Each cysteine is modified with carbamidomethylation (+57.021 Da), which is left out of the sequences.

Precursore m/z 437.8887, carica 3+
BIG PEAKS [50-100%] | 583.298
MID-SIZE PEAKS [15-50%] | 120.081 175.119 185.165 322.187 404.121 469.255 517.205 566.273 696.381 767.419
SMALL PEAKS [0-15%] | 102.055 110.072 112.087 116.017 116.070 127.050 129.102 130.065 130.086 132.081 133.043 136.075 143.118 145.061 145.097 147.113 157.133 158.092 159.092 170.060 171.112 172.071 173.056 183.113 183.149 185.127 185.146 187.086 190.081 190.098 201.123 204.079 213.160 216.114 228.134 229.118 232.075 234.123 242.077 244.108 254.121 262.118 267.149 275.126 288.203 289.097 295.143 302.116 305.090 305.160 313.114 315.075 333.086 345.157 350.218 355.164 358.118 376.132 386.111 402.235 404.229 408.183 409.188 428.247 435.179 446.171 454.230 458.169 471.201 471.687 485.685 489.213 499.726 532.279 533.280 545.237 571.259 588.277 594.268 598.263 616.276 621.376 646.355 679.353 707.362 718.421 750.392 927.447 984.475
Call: LVN[+0.9840]GCALNFFR
Reliability: 98%
Next best: none
PTMs: deamidation on N3; Calculated monoisotopic mass: 1310.6441 Da; Precursor error: +0.1 ppm; Residues whose order the peaks leave open: L1-V2
Assignments:
112.09: imm. R-17
120.08: imm. F
133.04: imm. C(cam)
145.06: internal N[+0.9840]G-28
157.13: internal AL-28
158.09: y1-17
173.06: internal N[+0.9840]G
175.12: y1
185.13: internal AL
185.17: a2
204.08: internal CA-28
213.16: b2
228.13: internal LN
232.08: internal CA
234.12: internal NF-28
262.12: internal NF
267.15: internal FF-28
289.10: internal GCA
295.14: internal FF
305.16: y2-17
322.19: y2
333.09: internal N[+0.9840]GC
345.16: internal CAL
404.12: internal N[+0.9840]GCA
409.19: internal NFF
469.26: y3
545.24: b5
566.27: y4-17
583.30: y4
588.28: a6
598.26: b6-18
616.28: b6
679.35: y5-17
696.38: y5
750.39: y6-17
767.42: y6
927.45: y7
984.48: y8

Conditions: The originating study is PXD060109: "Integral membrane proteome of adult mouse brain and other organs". Material from Mus musculus was analysed. The sample: genotype: wild type; material: heart; extract: integral membrane fraction (carbonate-extracted); time: adult. Protein digestion was performed with trypsin.